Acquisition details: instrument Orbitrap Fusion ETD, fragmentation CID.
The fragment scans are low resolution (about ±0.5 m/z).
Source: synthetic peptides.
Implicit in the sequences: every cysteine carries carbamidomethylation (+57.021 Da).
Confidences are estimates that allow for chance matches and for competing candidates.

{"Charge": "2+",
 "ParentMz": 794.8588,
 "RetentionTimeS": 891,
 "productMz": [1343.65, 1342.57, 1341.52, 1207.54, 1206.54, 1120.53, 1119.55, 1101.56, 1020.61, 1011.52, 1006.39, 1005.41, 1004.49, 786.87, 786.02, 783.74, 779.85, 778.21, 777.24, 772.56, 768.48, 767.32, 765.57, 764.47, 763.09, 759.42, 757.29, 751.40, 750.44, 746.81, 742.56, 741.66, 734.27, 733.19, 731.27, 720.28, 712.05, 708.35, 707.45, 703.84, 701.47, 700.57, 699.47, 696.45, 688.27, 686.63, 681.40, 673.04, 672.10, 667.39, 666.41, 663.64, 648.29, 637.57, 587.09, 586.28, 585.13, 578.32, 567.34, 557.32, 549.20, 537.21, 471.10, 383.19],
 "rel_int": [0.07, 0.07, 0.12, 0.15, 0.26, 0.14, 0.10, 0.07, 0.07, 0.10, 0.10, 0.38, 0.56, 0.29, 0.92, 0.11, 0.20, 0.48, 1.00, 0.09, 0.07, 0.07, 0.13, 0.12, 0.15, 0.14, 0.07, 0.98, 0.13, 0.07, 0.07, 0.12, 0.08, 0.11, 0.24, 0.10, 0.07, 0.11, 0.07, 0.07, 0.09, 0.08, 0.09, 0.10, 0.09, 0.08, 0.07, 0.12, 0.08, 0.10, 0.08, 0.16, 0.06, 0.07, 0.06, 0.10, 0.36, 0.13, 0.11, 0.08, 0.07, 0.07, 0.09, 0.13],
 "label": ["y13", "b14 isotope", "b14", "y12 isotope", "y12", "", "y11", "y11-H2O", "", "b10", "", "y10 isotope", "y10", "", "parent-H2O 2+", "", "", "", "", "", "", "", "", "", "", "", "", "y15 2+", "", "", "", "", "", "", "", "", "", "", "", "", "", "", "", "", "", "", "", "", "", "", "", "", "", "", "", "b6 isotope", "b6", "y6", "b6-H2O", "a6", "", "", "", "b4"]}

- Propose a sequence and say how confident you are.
  SSAHSDPESLGGTDTK (confidence 99%)

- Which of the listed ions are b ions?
  b4, b6, b10 and b14.